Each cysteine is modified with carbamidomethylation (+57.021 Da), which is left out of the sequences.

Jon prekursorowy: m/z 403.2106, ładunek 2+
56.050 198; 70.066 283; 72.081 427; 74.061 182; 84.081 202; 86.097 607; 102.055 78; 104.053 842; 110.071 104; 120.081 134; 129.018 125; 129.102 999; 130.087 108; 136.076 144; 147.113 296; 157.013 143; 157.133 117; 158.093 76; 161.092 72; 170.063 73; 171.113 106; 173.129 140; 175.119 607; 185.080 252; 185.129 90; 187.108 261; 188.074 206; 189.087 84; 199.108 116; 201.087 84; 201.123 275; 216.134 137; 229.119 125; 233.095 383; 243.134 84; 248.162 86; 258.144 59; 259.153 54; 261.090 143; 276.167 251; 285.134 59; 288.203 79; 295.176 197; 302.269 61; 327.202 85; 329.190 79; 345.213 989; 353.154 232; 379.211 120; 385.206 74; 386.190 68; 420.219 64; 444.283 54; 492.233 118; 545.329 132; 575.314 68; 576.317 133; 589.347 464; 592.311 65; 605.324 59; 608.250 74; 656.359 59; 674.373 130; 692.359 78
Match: METVPTK (0.99)
Mods: none | Cleavages seen: 6 of 6 | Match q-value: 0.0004 | Taxon: Ectocarpus siliculosus | Precursor neutral mass: 804.407 Da | Residues the ladder does not order: none
Interpreted peaks: 147.113 y1; 248.162 y2; 345.213 y3; 444.283 y4; 545.329 y5; 674.373 y6; 261.090 b2; 129.102 y1-H2O; 130.087 y1-NH3; 327.202 y3-H2O; 656.359 y6-H2O; 233.095 a2; 70.066 imm P; 72.081 imm V; 74.061 imm T; 84.081 imm K-NH3; 102.055 imm E; 104.053 imm M

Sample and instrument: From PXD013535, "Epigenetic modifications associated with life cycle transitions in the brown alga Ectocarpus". Species sampled: Ectocarpus siliculosus. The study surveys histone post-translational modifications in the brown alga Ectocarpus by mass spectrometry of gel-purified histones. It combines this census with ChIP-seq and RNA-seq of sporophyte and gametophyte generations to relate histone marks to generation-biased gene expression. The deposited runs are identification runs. Conditions of this sample: strain: Ec32; material: histones from isolated nuclei; extract: acid-extracted histones, SDS-PAGE gel band, protease digest. Proteins were proteolysed with trypsin. Spectra from Q Exactive HF-X, fragmentation method HCD.